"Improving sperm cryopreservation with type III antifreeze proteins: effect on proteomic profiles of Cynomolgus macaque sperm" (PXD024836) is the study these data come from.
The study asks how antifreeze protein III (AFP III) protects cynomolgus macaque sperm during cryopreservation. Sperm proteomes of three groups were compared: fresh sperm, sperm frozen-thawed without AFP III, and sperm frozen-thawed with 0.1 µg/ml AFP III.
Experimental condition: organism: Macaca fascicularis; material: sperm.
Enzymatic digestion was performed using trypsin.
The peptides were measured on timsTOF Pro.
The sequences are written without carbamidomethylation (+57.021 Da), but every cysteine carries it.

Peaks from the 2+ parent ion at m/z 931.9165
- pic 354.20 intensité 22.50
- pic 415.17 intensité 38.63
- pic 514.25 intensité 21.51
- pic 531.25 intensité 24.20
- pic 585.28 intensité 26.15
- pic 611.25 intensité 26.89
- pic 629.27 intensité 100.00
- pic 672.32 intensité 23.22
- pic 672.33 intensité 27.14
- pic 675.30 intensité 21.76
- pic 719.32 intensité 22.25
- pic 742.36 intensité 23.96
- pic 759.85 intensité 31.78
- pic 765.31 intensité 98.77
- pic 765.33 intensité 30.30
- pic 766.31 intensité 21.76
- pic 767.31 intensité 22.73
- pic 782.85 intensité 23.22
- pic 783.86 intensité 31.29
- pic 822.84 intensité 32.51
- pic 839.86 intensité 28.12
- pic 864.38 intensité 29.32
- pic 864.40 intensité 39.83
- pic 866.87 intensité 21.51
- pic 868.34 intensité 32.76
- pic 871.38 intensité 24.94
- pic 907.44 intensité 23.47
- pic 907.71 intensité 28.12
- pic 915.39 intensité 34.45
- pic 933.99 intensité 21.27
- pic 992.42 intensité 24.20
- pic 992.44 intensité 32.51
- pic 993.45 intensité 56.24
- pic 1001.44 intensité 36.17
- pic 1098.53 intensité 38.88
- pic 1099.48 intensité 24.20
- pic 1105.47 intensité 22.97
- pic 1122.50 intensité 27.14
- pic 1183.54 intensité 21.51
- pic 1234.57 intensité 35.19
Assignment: LADDVDLEQVANETHGH
Reliability: firm, 99%
Elemental formula: C77H119N23O31; Calculated mass: 1861.8442 Da; Mass error: -13.8 ppm; Backbone bonds with an ion: 8 of 16; Observed mass: 1861.818 Da; Peptide ends: one end was not made by the enzyme
Fragment matches:
b6 629.27
y8 864.40
b10 1098.53
b4 415.17
y11 1234.57
y9 992.44
y7 765.33
y15++ 839.86
b7 742.36
y12++ 675.30
b5 514.25
y16-NH3++ 866.87